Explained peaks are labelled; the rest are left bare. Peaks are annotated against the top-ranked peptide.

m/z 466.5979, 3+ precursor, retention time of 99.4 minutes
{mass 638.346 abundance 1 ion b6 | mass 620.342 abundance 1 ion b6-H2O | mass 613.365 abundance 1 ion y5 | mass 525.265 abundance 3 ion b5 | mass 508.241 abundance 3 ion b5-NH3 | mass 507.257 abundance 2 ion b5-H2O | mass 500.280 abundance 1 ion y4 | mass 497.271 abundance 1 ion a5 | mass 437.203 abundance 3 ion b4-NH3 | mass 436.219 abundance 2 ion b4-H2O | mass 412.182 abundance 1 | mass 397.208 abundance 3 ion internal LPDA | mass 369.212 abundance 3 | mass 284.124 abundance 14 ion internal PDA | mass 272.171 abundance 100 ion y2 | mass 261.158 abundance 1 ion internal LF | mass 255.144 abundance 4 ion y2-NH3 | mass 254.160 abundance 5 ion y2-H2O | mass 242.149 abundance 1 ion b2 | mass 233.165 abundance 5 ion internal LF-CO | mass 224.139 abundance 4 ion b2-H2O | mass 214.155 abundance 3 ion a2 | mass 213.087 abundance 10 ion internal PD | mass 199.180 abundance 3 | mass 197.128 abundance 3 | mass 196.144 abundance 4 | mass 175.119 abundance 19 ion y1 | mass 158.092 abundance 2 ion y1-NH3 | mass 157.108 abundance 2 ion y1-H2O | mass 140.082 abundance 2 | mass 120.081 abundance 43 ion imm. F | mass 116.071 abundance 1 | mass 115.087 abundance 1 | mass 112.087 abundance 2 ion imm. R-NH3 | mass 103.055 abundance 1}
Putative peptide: QLPDALFIIDPR
Conf.: very strong
PTMs: none
Formula: C65H104N16O18
Calculated mass: 1396.7715 Da
Error: +0.3 ppm
From protein: Small ribosomal subunit protein uS2 (rpsB, A0A0B6ARJ5)
Order not shown by the fragments: Q1-L2, P3-A5, I9-D10

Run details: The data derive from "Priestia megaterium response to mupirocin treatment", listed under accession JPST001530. Organism of origin: Priestia megaterium NBRC 15308 = ATCC 14581. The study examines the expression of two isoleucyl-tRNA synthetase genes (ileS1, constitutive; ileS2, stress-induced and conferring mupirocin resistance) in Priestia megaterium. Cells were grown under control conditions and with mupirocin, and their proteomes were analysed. Conditions of this sample: strain: NBRC 15308 (ATCC 14581). Peptides were generated by digestion with trypsin. Instrument | Q Exactive.